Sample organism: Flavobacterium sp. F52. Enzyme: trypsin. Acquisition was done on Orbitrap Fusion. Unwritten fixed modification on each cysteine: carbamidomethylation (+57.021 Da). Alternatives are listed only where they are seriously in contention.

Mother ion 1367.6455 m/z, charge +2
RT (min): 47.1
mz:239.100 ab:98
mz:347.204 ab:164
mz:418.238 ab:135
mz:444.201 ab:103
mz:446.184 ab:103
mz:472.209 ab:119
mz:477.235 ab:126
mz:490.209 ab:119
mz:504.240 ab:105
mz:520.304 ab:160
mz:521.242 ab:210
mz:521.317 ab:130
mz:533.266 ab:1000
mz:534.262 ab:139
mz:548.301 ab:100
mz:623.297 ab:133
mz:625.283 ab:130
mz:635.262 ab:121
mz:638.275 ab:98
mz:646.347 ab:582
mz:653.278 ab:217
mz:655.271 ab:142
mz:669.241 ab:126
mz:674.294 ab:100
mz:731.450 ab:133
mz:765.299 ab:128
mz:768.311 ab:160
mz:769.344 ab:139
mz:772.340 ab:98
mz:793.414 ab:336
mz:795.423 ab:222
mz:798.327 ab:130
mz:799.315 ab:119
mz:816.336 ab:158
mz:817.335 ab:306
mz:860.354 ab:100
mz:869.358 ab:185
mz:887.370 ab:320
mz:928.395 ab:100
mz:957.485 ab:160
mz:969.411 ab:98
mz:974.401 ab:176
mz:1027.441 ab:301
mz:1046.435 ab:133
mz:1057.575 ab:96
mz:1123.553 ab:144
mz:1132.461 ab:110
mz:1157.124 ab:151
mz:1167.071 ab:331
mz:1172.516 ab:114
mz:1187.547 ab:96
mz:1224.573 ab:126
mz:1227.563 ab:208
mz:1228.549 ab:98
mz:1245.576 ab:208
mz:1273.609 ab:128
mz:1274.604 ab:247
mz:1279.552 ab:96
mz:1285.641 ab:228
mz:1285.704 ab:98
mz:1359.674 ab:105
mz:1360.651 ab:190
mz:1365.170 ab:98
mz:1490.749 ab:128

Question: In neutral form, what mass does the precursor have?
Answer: 2733.276 Da; that is (m/z − 1.00728) times 2.

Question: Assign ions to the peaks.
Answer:
347.204: y3 +TAR
418.238: y4 +A
533.266: y5 +D
646.347: y6 +I
793.414: y7 +F
1285.641: y11
1273.609: y23 2+
490.209: b5
653.278: b6 +Y
816.336: b7 +Y
887.370: b8 +A
974.401: b9 +S
1132.461: b11 +AS
1245.576: b12 +L
472.209: b5-H2O
635.262: b6-H2O
798.327: b7-H2O
799.315: b7-NH3
869.358: b8-H2O
1027.441: b10-H2O
1227.563: b12-H2O
1228.549: b12-NH3
625.283: a6

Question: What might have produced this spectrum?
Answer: TSVN(+0.98)SYYASASLGFLDTYFIDATAR (prob. 0.90)

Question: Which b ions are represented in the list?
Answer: b5, b6, b7, b8, b9, b11 and b12.